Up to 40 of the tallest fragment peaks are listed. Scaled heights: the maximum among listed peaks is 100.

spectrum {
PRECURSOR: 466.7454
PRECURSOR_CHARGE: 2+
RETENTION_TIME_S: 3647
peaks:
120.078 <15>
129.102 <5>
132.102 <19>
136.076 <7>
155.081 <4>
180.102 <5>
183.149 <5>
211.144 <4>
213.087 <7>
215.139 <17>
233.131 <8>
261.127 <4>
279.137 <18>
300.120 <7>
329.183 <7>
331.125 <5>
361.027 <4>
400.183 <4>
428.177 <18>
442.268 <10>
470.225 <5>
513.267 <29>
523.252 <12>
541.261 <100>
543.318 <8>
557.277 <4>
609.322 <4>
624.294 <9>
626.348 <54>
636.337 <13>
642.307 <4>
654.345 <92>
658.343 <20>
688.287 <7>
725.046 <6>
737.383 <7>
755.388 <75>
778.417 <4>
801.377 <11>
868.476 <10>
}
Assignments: 132.102 is y(1) +L, 279.137 is y(2) +M[Oxidation], 211.144 is b(2) +LP, 470.225 is b(5) +DSG, 541.261 is b(6) +A, 654.345 is b(7) +L, 801.377 is b(8) +M[Oxidation], 215.139 is y(2)-CH4SO, 261.127 is y(2)-H2O, 658.343 is y(7)-CH4SO, 755.388 is y(8)-CH4SO, 523.252 is b(6)-H2O, 636.337 is b(7)-H2O, 737.383 is b(8)-CH4SO, 183.149 is a(2), 513.267 is a(6), 626.348 is a(7), 213.087 is int. PD, 300.120 is int. PDS, 329.183 is int. SGAL, 331.125 is int. DSGA, 428.177 is int. PDSGA
First choice: LPDSGALM[Oxidation]L (confidence 85%); alternatively LPDTNLM[Oxidation]L (confidence 10%)
PTMs: oxidation on M8; Molecular formula: C40H69N9O14S; Calculated monoisotopic mass: 931.4685 Da; Mass error: +8.3 ppm; Bond coverage: 5 of 8; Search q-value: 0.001; Protein match: AP-4 complex subunit beta-1 (AP4B1, Q9Y6B7); Precursor neutral mass: 931.476 Da; Residues the ladder does not order: L1-P2, D3-G5

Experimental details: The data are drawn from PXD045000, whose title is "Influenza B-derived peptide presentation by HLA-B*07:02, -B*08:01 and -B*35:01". The sample was sourced from Homo sapiens. Sample details: strain: C1R.B*35:01; material: B-lymphoblastoid cells; genotype: transfected with HLA-B*35:01; treatment: uninfected; extract: HLA class I peptides immunopurified with W6/32 antibody; fraction: pool 6. Protease: none. Acquired on Q Exactive.